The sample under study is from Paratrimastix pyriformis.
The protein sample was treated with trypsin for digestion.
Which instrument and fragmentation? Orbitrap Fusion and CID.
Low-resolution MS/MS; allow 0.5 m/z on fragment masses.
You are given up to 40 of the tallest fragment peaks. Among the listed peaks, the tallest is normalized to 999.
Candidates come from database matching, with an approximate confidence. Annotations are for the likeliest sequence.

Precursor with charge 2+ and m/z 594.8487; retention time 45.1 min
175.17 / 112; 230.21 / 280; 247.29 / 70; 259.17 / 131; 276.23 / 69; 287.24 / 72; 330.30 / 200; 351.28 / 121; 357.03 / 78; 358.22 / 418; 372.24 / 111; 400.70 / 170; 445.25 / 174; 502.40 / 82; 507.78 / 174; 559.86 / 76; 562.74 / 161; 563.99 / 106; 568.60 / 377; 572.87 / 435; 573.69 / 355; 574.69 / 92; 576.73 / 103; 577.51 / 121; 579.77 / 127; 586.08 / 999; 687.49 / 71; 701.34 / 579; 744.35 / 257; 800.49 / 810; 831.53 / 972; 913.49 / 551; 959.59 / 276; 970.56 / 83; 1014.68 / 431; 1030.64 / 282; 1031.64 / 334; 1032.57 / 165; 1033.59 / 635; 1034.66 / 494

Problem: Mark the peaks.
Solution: 175.17 y1, 276.23 y2, 687.49 y6, 744.35 y7, 831.53 y8, 358.22 b1, 445.25 b2, 502.40 b3, 701.34 b5, 800.49 b6, 913.49 b7, 1014.68 b8, 259.17 y2-NH3, 372.24 y3-NH3, 330.30 a1, 586.08 precursor-H2O++

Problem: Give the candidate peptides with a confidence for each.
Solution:
1. [TMT6plex]-QSGAQVITR (confidence 0.99)

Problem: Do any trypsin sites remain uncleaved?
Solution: Zero missed sites.

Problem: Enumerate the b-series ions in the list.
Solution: b1, b2, b3, b5, b6, b7 and b8.

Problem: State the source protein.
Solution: Acyl-CoA synthetase (PAPYR_4350, A0ABQ8UNM6), residues 486 to 494.

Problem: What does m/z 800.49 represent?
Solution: m/z 800.49 = b6; the first 6 residues (QSGAQV), charge 1+.